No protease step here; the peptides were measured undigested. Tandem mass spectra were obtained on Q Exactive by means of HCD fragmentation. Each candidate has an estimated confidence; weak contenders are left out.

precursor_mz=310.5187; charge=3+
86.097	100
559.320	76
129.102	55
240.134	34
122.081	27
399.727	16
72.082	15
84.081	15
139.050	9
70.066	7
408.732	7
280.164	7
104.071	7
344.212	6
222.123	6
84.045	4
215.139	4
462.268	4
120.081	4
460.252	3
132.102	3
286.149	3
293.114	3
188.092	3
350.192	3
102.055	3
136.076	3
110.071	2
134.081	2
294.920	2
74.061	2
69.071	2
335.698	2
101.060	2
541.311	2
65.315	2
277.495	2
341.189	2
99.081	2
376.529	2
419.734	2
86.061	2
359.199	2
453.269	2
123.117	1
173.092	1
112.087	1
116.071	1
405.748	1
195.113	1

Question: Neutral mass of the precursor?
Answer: Using (m/z − 1.00728) × 3, the mass is 928.534 Da.

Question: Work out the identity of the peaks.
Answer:
imm(L/I)	86.097
y5	559.320
y7-H2O^2	399.727
imm(V)	72.082
imm(K-NH3)	84.081
imm(P)	70.066
y7^2	408.732
y5^2	280.164
y6^2	344.212
imm(E-H2O)	84.045
a2	215.139
y4	462.268
imm(E)	102.055
imm(T)	74.061
y6-NH3^2	335.698
y5-H2O	541.311
imm(R-NH3)	112.087

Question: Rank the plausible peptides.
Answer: LEKPSRTV
Estimated confidence: 99%

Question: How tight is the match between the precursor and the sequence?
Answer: A theoretical m/z of 310.5187 puts the error at +0.1 ppm.

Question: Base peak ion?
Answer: It is imm(L/I) at m/z 86.097: the immonium ion of leucine or isoleucine.